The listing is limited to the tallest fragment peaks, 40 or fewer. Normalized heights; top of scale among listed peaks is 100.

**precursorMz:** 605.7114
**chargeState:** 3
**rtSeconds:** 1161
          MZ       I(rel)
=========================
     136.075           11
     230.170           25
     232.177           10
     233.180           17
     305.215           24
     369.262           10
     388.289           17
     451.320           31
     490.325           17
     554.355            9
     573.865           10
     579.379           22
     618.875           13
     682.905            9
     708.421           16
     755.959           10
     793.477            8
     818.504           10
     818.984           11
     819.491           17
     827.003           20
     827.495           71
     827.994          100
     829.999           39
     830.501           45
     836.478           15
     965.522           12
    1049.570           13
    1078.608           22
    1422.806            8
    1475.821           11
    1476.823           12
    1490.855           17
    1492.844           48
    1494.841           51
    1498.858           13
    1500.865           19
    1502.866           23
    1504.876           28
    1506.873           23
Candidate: [TMTpro]-K[TMTpro]LEQEQK[TMTpro], probability 0.99
Precursor error: +2.2 ppm
Matched intensity: 23%
Bond coverage: 6 of 6
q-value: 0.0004
From protein: Myocardin-related transcription factor B (MRTFB, Q9ULH7)
Location: 576-582
Organism: Homo sapiens
Peak annotations:
| m/z | ion |
|---|---|
| 305.215 | intact tag |
| 369.262 | b1++ |
| 451.320 | y1 |
| 490.325 | b3++ |
| 554.355 | b4++ |
| 579.379 | y2 |
| 618.875 | b5++ |
| 682.905 | b6++ |
| 708.421 | y3 |
| 836.478 | y4 |
| 965.522 | y5 |
| 1078.608 | y6 |

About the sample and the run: The sample was sourced from Homo sapiens. Conditions of this sample: material: cells. For digestion, trypsin was used. Fragmentation: HCD.